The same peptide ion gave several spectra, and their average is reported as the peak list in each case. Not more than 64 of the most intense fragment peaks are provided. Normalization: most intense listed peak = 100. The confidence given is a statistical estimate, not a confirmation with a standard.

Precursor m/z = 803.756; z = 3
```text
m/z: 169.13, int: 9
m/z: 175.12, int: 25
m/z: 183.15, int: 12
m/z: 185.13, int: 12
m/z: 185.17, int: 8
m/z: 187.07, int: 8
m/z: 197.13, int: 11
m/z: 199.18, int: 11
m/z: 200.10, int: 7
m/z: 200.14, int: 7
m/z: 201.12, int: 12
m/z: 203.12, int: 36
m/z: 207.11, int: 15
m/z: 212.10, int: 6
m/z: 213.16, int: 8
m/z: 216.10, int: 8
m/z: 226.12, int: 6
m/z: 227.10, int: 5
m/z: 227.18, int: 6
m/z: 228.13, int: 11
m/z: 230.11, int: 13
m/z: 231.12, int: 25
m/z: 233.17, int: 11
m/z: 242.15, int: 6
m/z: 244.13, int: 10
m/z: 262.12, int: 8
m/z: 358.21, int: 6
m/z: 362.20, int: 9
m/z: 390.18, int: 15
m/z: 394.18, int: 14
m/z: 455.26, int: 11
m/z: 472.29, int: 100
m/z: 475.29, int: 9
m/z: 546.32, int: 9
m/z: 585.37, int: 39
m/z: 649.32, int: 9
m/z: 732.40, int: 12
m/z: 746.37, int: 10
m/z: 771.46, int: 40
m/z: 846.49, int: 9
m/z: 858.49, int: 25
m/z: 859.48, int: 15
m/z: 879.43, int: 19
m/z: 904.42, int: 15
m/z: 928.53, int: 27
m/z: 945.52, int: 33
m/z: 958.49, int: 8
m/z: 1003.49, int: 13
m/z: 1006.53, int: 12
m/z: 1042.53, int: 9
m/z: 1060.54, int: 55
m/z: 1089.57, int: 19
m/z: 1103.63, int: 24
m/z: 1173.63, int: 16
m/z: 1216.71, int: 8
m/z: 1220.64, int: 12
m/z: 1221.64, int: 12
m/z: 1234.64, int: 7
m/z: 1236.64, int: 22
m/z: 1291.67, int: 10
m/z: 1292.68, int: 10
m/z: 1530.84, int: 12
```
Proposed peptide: VMYLDKEPLFIDSSWIPLSR (99%)
Chemical formula: C113H173N25O31S; Intensity explained: 58%; Bonds covered: 12 of 19; Protein match: Probable fructoselysine utilization operon transcriptional repressor (frlR, P45544); Position in protein: 134-153; Protein's organism: Escherichia coli
Assigned peaks:
* 472.29 = y4
* 1060.54 = y9
* 771.46 = y6
* 585.37 = y5
* 203.12 = a2
* 945.52 = y8
* 175.12 = y1
* 231.12 = b2
* 858.49 = y7
* 1236.64 = b10
* 1089.57 = b9
* 879.43 = b7
* 1173.63 = y10
* 859.48 = y7 13C
* 394.18 = b3
* 1530.84 = y13
* 201.12 = int. LS
* 455.26 = y4-NH3
* 228.13 = y4-NH3^2
* 244.13 = int. DK
* 1042.53 = y9-H2O
* 358.21 = y3-NH3
* 227.10 = int. EP

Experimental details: The biological material was derived from Escherichia coli. Fragmentation mode: HCD.